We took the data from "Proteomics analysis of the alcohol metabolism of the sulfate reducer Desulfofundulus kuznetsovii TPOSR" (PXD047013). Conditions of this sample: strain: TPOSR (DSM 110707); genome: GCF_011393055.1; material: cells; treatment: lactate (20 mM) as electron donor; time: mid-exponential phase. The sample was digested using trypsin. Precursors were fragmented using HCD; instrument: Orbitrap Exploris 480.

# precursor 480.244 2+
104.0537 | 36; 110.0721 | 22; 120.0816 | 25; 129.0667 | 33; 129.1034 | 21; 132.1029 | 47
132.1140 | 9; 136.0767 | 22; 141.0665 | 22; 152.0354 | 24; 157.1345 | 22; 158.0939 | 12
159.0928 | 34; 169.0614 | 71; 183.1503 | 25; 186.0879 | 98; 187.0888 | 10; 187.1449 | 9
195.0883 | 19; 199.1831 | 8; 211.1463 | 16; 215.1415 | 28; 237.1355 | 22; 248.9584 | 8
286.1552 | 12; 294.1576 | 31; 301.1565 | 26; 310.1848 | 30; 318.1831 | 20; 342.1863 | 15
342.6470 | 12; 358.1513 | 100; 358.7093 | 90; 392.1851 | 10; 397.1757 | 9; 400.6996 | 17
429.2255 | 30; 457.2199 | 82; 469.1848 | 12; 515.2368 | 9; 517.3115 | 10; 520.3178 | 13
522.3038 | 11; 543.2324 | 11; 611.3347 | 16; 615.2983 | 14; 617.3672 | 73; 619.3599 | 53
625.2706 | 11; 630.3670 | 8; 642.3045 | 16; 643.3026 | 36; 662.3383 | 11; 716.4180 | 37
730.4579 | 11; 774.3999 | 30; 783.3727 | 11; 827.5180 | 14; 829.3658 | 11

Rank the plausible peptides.
GQYGHVWL
Confidence: 98%
Competing matches: none in contention

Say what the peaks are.
110.07 immonium H
132.10 y1
136.08 immonium Y
158.09 a2
159.09 immonium W
169.06 b2-NH3
186.09 b2
187.09 b2 iso1
294.16 internal-GHV
318.18 y2
358.15 internal-YGH
457.22 internal-YGHV
515.24 a5
543.23 b5
611.33 y5
642.30 b6
774.40 y6

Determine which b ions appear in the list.
b2, b5 and b6.

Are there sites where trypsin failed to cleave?
No, none.

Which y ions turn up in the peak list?
y1, y2, y5 and y6.